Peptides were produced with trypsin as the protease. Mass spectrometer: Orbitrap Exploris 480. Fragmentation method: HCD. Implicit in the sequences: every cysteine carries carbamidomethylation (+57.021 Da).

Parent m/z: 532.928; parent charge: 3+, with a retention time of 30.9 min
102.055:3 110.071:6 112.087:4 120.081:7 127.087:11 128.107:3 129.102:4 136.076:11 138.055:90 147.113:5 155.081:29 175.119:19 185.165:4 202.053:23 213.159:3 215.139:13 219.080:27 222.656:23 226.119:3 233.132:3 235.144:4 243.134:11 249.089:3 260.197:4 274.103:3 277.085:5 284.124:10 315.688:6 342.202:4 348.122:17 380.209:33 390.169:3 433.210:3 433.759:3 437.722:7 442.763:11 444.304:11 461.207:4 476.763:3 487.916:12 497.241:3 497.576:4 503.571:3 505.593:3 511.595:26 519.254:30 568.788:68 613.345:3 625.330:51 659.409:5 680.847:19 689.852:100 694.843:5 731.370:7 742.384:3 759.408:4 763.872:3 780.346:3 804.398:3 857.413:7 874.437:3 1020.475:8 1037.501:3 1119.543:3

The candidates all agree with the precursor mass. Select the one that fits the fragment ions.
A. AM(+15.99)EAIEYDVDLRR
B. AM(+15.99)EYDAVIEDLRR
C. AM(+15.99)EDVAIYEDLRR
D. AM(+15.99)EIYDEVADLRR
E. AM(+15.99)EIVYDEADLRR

Answer: E, AM(+15.99)EIVYDEADLRR. Match counts for b and y ions: 7 for A, 7 for B, 7 for C, 10 for D and 16 for E.

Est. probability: 99%
Peak assignments:
102.055: E immonium
112.087: R-NH3 immonium
136.076: Y immonium
155.081: b2-CH4SO
175.119: y1
185.165: int. IV-CO
213.159: int. IV
215.139: int. EI-CO
219.080: b2
222.656: y3^2
243.134: int. EI
249.089: int. M(+15.99)E-CO
277.085: int. M(+15.99)E
284.124: b3-CH4SO
315.688: y5^2
342.202: int. EIV
348.122: b3
380.209: y6^2
390.169: int. M(+15.99)EI
433.210: a4
437.722: y7^2
444.304: y3
461.207: b4
511.595: parent-CH4SO^3
519.254: y8^2
568.788: y9^2
613.345: y5-NH3
625.330: y10^2
680.847: y11-H2O^2
689.852: y11^2
742.384: y6-NH3
759.408: y6
857.413: y7-NH3
874.437: y7
1020.475: y8-NH3
1037.501: y8
1119.543: y9-NH3